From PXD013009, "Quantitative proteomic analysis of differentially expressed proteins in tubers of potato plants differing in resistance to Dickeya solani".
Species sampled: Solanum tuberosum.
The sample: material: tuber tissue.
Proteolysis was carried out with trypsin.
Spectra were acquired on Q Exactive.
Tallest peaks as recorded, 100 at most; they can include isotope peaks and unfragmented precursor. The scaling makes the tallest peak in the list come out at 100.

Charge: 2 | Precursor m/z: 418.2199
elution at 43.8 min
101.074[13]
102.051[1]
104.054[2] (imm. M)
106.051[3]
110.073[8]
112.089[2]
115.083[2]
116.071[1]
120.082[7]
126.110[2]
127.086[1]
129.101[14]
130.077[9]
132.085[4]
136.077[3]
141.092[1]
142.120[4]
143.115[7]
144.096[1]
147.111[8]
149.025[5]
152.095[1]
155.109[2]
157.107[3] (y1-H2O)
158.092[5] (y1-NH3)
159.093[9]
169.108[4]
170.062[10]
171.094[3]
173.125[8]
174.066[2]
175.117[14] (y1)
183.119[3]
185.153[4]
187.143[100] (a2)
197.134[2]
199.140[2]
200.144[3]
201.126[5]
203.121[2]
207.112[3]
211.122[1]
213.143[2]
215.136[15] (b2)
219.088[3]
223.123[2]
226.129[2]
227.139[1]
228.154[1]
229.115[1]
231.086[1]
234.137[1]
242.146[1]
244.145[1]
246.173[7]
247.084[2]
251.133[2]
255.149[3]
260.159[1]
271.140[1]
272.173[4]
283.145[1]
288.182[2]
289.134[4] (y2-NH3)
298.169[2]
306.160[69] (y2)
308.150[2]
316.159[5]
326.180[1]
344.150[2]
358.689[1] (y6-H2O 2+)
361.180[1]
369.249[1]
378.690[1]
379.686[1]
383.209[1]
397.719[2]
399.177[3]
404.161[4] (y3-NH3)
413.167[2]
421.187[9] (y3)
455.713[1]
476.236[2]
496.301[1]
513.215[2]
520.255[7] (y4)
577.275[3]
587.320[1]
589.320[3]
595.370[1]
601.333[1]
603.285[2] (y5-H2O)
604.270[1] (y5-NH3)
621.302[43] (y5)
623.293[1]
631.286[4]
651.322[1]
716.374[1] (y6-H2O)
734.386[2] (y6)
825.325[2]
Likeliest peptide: TLTVDMR
Confidence in the match: 99%
Modifications: none; Formula: C34H62N10O12S; Bonds covered: 6 of 6; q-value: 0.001; Order not fixed by the main ion series: none